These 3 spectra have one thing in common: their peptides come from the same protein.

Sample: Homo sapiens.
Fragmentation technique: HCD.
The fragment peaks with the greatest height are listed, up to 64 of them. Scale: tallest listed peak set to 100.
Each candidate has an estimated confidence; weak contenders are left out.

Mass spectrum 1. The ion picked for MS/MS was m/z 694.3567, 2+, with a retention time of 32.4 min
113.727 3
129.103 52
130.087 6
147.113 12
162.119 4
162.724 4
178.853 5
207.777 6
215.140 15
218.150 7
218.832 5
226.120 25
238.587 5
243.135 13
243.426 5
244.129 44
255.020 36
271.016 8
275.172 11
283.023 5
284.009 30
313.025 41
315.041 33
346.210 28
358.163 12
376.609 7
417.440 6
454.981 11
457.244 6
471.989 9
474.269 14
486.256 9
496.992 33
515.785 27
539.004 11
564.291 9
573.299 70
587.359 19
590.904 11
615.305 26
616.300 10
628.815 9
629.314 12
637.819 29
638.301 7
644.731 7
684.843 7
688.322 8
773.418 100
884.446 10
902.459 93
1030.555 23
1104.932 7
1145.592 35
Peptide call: LEDKEGEIQAGAK - very high
Peaks accounted for:
113.727 3 ?
129.103 52 y(1)-H2O
130.087 6 y(1)-NH3
147.113 12 y(1)
162.119 4 ?
162.724 4 ?
178.853 5 ?
207.777 6 ?
215.140 15 a(2)
218.150 7 y(2)
218.832 5 ?
226.120 25 ?
238.587 5 ?
243.135 13 b(2)
243.426 5 ?
244.129 44 DK internal
255.020 36 ?
271.016 8 ?
275.172 11 y(3)
283.023 5 ?
284.009 30 ?
313.025 41 ?
315.041 33 ?
346.210 28 y(4)
358.163 12 b(3)
376.609 7 ?
417.440 6 ?
454.981 11 ?
457.244 6 y(5)-NH3
471.989 9 ?
474.269 14 y(5)
486.256 9 b(4)
496.992 33 ?
515.785 27 y(10)++
539.004 11 ?
564.291 9 y(11)-H2O++
573.299 70 y(11)++
587.359 19 y(6)
590.904 11 ?
615.305 26 b(5)
616.300 10 ?
628.815 9 y(12)-H2O++
629.314 12 y(12)-NH3++
637.819 29 y(12)++
638.301 7 ?
644.731 7 ?
684.843 7 ?
688.322 8 ?
773.418 100 y(8)
884.446 10 y(9)-H2O
902.459 93 y(9)
1030.555 23 y(10)
1104.932 7 ?
1145.592 35 y(11)

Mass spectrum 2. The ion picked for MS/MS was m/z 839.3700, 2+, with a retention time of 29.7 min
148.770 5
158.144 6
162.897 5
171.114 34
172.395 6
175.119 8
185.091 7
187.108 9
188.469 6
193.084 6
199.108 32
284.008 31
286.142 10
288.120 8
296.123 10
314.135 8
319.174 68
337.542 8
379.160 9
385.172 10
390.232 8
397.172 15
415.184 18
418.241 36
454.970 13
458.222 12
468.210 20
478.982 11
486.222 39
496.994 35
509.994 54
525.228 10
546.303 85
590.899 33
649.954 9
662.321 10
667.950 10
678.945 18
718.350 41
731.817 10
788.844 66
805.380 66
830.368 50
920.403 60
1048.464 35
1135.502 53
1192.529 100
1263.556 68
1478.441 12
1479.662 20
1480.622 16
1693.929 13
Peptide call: TPSEAGSQDSGDGAVGSR - very high
Peaks accounted for:
148.770 5 ?
158.144 6 ?
162.897 5 ?
171.114 34 a(2)
172.395 6 ?
175.119 8 y(1)
185.091 7 PS internal
187.108 9 ?
188.469 6 ?
193.084 6 ?
199.108 32 b(2)
284.008 31 ?
286.142 10 b(3)
288.120 8 SEA internal
296.123 10 PSE-H2O internal
314.135 8 PSE internal
319.174 68 y(3)
337.542 8 ?
379.160 9 ?
385.172 10 PSEA internal
390.232 8 ?
397.172 15 b(4)-H2O
415.184 18 b(4)
418.241 36 y(4)
454.970 13 ?
458.222 12 a(5)
468.210 20 b(5)-H2O
478.982 11 ?
486.222 39 b(5)
496.994 35 ?
509.994 54 ?
525.228 10 b(6)-H2O
546.303 85 y(6)
590.899 33 ?
649.954 9 ?
662.321 10 ?
667.950 10 ?
678.945 18 ?
718.350 41 y(8)
731.817 10 y(16)-NH3++
788.844 66 y(17)++
805.380 66 y(9)
830.368 50 precursor-H2O++
920.403 60 y(10)
1048.464 35 y(11)
1135.502 53 y(12)
1192.529 100 y(13)
1263.556 68 y(14)
1478.441 12 ?
1479.662 20 ?
1480.622 16 ?
1693.929 13 ?

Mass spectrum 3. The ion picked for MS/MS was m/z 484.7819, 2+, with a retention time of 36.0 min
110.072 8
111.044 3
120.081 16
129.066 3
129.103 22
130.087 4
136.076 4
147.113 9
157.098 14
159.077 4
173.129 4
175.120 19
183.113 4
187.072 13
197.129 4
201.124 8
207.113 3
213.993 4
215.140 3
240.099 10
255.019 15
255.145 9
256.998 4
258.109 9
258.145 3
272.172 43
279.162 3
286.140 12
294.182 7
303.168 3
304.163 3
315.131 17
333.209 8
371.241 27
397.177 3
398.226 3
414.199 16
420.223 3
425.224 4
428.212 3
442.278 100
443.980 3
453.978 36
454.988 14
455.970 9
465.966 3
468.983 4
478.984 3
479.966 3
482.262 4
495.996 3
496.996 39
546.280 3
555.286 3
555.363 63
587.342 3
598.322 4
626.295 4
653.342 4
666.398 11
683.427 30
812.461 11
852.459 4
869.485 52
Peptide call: VGEQIAVPR - very high
Peaks accounted for:
110.072 8 ?
111.044 3 ?
120.081 16 ?
129.066 3 ?
129.103 22 a(2)
130.087 4 ?
136.076 4 ?
147.113 9 ?
157.098 14 b(2)
159.077 4 GE-CO internal
173.129 4 ?
175.120 19 y(1)
183.113 4 ?
187.072 13 GE internal
197.129 4 VP internal
201.124 8 ?
207.113 3 ?
213.993 4 ?
215.140 3 ?
240.099 10 EQ-H2O internal
255.019 15 ?
255.145 9 y(2)-NH3
256.998 4 ?
258.109 9 EQ internal
258.145 3 a(3)
272.172 43 y(2)
279.162 3 ?
286.140 12 b(3)
294.182 7 ?
303.168 3 ?
304.163 3 ?
315.131 17 GEQ internal
333.209 8 ?
371.241 27 y(3)
397.177 3 b(4)-NH3
398.226 3 y(7)-NH3++
414.199 16 b(4)
420.223 3 ?
425.224 4 ?
428.212 3 GEQI internal
442.278 100 y(4)
443.980 3 ?
453.978 36 ?
454.988 14 ?
455.970 9 ?
465.966 3 ?
468.983 4 ?
478.984 3 ?
479.966 3 ?
482.262 4 ?
495.996 3 ?
496.996 39 ?
546.280 3 ?
555.286 3 ?
555.363 63 y(5)
587.342 3 ?
598.322 4 b(6)
626.295 4 ?
653.342 4 ?
666.398 11 y(6)-NH3
683.427 30 y(6)
812.461 11 y(7)
852.459 4 y(8)-NH3
869.485 52 y(8)

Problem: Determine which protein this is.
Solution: Cytoplasmic dynein 1 intermediate chain 2 (DYNC1I2, Q13409).

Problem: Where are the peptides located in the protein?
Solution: TPSEAGSQDSGDGAVGSR (95-112), LEDKEGEIQAGAK (252-264), VGEQIAVPR (599-607).

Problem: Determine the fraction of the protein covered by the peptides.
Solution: 40 out of 638 residues (6%).